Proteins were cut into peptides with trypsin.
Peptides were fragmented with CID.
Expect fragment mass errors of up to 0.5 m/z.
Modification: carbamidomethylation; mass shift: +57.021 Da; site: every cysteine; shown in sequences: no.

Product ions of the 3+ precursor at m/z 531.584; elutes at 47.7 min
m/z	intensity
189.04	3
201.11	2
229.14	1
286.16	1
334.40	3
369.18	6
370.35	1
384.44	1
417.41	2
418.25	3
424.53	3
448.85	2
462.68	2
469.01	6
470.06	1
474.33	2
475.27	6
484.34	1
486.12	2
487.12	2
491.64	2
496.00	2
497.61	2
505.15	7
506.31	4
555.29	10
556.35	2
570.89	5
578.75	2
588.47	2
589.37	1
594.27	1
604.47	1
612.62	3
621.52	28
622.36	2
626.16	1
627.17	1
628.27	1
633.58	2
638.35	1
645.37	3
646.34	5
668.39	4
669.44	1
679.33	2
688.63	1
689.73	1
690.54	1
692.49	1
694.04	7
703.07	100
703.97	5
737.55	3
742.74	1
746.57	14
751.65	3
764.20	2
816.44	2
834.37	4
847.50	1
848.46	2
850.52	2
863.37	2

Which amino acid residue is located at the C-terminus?
Arginine, R.

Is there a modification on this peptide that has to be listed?
No.

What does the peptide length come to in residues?
It has 13 residues.

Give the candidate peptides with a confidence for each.
TSYTEDEVLWGHR
Reliability: 99%

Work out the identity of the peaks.
b2 = 189.04 | y3 = 369.18 | y3 13C = 370.35 | y4 = 555.29 | y4 13C = 556.35 | y9++ = 570.89 | y10++ = 621.52 | y5 = 668.39 | y5 13C = 669.44 | y11++ = 703.07 | y12++ = 746.57